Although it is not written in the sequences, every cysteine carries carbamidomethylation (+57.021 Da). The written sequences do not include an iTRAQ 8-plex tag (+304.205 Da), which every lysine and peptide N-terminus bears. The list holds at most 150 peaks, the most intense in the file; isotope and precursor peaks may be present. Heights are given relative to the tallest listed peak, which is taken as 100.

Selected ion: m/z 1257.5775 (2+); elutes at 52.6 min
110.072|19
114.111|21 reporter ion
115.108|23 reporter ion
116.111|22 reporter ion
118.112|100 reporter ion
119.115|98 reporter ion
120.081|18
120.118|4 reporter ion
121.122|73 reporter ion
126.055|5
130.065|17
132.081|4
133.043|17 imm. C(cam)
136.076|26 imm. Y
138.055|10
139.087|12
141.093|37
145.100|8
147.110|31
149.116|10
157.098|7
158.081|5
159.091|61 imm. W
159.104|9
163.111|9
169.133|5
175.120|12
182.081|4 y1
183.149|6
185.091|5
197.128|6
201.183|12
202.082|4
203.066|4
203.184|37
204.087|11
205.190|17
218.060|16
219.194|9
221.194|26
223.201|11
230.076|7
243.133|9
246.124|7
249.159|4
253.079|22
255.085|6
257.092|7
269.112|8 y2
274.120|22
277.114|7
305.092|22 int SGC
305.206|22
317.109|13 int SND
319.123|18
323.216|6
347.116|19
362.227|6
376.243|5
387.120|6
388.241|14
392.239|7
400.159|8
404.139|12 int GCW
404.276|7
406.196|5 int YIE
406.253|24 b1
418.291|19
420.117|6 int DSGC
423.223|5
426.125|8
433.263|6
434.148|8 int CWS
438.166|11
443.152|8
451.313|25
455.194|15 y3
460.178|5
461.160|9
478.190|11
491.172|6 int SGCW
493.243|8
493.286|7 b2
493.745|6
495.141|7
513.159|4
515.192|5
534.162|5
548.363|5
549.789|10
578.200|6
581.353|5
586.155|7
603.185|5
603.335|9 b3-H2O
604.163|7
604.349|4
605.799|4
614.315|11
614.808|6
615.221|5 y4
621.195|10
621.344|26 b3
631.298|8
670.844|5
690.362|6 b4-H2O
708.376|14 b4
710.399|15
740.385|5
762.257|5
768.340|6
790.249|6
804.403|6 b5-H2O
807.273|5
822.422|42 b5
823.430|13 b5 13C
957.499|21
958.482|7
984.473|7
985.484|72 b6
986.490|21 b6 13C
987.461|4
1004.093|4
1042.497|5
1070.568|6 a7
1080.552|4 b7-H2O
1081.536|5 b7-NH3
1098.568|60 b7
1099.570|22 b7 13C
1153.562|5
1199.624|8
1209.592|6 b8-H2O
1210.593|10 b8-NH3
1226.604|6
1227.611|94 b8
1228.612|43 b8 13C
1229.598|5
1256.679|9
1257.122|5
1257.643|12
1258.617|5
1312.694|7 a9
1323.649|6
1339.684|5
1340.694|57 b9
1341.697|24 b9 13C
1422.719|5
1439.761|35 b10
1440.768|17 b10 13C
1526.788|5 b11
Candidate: TSQSNYIEIVSNDSGCWSY
Estimated confidence: 99%
Elemental formula: C101[13C]7H160N27[15N]O39S
Termini: one end was not made by the enzyme

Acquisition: Organism(s): Penaeus vannamei. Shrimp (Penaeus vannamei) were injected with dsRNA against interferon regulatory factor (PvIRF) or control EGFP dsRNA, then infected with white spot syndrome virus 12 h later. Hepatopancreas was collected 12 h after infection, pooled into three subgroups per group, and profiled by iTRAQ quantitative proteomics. Recorded for this sample: material: hepatopancreas; treatment: white spot syndrome virus infection; time: 12 h post infection. The peptides come from proteins digested with trypsin. Data acquired on Q Exactive HF.